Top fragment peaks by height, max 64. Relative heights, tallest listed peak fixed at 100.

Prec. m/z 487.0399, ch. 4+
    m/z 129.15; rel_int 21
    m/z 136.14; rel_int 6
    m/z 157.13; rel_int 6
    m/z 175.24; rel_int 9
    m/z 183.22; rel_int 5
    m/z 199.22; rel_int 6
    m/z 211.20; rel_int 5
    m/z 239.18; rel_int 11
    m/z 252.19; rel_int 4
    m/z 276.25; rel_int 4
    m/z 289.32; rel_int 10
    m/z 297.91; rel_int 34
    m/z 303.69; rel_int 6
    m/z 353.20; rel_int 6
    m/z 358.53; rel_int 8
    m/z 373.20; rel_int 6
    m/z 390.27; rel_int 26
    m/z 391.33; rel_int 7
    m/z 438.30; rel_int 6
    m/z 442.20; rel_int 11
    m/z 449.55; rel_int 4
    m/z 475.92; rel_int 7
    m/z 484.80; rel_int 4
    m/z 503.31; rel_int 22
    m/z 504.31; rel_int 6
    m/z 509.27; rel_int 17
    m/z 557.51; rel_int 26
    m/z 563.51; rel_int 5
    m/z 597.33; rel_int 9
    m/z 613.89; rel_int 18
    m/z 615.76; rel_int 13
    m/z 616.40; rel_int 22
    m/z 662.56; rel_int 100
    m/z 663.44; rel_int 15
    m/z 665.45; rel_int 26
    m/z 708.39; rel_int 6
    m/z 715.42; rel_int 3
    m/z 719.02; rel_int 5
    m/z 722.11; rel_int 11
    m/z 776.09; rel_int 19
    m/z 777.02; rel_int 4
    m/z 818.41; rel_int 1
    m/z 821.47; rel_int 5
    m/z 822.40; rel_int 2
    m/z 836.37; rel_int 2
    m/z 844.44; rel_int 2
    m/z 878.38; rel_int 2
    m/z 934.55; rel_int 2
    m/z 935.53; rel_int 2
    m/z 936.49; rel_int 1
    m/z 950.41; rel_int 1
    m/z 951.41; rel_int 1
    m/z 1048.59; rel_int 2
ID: GVTHNIPLLREVIINTR - confident, 99%
Modified residues: none
Chemical formula: C86H149N27O24
Calculated mass: 1944.1269 Da
Mass error: +1.9 ppm
Backbone bonds with an ion: 11 of 16
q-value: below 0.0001
Protein: Propionyl-CoA carboxylase alpha chain, mitochondrial (Pcca, Q91ZA3)
Location: 473-489
Order not shown by the fragments: G1-V2, T3-H4, L8-E11
Peaks accounted for: a2 = 129.15; y1 = 175.24; y4²⁺ = 252.19; y2 = 276.25; y3-NH3 = 373.20; y3 = 390.27; y3+i = 391.33; y11³⁺ = 442.20; y4 = 503.31; y4+i = 504.31; b5 = 509.27; y9²⁺ or b15³⁺ = 557.51; y15³⁺ = 597.33; y10²⁺ = 613.89; b11²⁺ = 615.76; y5 = 616.40; y11²⁺ = 662.56; b12²⁺ = 665.45; y6 = 715.42; y12²⁺ = 719.02; b13²⁺ = 722.11; y13²⁺ = 776.09; y16-H2O²⁺ = 935.53

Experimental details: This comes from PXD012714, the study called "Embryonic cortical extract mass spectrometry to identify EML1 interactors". Species of origin: Mus musculus. Recorded for this sample: strain: Swiss; material: embryonic cerebral cortex lysate; time: embryonic day 13.5; extract: Strep-Tactin pull-down, on-bead tryptic digest. Proteins were cut into peptides with trypsin. Peptides were fragmented with HCD and the spectra were recorded on Orbitrap Fusion. Fragments were measured at unit resolution, so match them within 0.5 m/z.